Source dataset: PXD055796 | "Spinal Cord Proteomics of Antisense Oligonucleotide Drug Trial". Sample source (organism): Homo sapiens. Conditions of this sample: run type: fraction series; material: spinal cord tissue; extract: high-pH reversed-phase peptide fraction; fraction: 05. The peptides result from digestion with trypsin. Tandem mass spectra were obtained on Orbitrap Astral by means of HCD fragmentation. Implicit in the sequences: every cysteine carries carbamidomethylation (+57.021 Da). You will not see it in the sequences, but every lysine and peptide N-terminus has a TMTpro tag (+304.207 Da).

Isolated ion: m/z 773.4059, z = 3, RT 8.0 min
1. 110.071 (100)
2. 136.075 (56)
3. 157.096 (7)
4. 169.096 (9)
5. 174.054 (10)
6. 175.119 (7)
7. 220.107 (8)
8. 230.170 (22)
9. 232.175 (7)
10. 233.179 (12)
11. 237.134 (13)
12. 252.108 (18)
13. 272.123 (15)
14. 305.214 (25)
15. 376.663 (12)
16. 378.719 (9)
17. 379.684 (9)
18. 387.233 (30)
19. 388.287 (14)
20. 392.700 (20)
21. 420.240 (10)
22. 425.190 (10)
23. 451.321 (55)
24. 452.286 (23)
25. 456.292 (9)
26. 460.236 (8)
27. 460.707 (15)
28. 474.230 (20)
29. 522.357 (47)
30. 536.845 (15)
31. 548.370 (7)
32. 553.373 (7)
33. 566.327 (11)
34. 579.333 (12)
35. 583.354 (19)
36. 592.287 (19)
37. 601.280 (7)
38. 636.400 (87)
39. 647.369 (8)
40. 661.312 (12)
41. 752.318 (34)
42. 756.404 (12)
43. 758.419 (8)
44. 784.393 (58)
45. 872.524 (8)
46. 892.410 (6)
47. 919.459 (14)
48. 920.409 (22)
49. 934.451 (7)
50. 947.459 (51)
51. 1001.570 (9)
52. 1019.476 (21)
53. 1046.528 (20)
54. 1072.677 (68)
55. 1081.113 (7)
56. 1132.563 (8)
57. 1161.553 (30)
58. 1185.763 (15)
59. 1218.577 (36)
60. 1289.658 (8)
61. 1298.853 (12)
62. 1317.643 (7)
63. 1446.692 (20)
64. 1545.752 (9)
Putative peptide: FNW[+31.9898]YVDGVEVHNAK
ID confidence: 90%
Modifications: dioxidation on W3
Theoretical neutral mass: 2317.1988 Da
Matched intensity: 62%
Cleavages seen: 13 of 13
Precursor neutral mass: 2317.196 Da
Stretches of unproven order: none
Annotation: 451.321 = y1, 522.357 = y2, 636.400 = y3, 387.233 = y4(2+), 872.524 = y5, 1001.570 = y6, 579.333 = y8(2+), 452.286 = b1, 566.327 = b2, 784.393 = b3, 947.459 = b4, 1046.528 = b5, 1161.553 = b6, 1218.577 = b7, 1317.643 = b8, 1446.692 = b9, 1545.752 = b10, 934.451 = b13(2+), 378.719 = y4-NH3(2+), 756.404 = a3, 919.459 = a4, 1289.658 = a8, 157.096 = internal-GV, 237.134 = internal-VH, 252.108 = internal-HN, 272.123 = internal-VDG, 110.071 = H immonium, 136.075 = Y immonium, 305.214 = intact tag